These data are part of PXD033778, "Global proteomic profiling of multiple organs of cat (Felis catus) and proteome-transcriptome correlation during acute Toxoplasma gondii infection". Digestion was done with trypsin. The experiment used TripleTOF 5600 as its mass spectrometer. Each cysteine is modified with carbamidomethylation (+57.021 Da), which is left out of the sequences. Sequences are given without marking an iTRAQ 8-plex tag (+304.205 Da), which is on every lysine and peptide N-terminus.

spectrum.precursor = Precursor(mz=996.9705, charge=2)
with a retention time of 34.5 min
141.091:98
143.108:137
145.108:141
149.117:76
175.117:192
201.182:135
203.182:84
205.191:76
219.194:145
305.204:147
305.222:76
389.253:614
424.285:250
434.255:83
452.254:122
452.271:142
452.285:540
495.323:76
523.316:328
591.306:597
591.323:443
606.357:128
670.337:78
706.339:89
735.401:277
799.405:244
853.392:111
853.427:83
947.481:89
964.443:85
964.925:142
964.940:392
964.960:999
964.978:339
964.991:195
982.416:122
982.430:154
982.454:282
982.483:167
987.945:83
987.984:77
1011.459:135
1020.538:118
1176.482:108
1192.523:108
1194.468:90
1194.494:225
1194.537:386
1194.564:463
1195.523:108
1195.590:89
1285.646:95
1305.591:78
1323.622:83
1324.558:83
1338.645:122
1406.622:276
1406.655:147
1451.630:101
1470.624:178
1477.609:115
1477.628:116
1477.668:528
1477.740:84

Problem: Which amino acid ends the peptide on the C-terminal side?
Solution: It is arginine (R).

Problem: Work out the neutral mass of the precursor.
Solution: Result 1991.926 Da; calc: (m/z − 1.00728) × 2.

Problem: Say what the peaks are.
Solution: 175.12 is y1 +R, 389.25 is y3 +TL, 591.31 is y5 +SD, 706.34 is y6 +D, 853.39 is y7 +F, 982.45 is y8 +E, 1194.54 is y10 +PD, 1470.62 is y12 +M[Oxidation]E, 452.29 is b1 +F, 523.32 is b2 +A, 799.41 is b4 +M[Oxidation]E, 1011.46 is b6 +PD, 964.44 is y8-H2O, 1406.62 is y12-CH4SO, 606.36 is b3-CH4SO, 735.40 is b4-CH4SO, 947.48 is b6-CH4SO, 424.29 is a1, 495.32 is a2, 987.95 is precursor-H2O(2+)

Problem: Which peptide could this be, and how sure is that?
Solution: FAM[Oxidation]EPDEFDSDTLR
Assignment confidence: 0.99